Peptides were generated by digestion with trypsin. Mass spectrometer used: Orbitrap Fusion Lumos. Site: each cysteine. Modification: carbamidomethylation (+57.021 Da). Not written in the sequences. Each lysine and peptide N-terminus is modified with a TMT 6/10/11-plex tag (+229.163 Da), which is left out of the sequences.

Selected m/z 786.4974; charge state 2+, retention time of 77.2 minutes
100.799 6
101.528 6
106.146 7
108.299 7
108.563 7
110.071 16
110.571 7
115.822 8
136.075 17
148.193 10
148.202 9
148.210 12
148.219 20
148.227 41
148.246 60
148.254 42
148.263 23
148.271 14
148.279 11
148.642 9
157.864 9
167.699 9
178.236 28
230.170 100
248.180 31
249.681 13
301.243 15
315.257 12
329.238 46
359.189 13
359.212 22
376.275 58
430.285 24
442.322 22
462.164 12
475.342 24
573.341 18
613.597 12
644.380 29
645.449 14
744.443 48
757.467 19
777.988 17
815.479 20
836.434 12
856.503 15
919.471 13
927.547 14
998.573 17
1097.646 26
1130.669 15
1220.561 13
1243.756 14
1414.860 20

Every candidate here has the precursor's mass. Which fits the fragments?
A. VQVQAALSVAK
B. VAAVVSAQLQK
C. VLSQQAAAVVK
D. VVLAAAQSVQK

Choice C (VLSQQAAAVVK).

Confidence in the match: near certain, 99%
Interpreted peaks:
230.170 whole tag
376.275 y1
329.238 b1
1097.646 b9
475.342 y2
442.322 b2
998.573 b8
777.988 p-NH3^2+
301.243 a1
856.503 b6
1130.669 y9
645.449 y4
927.547 b7
1243.756 y10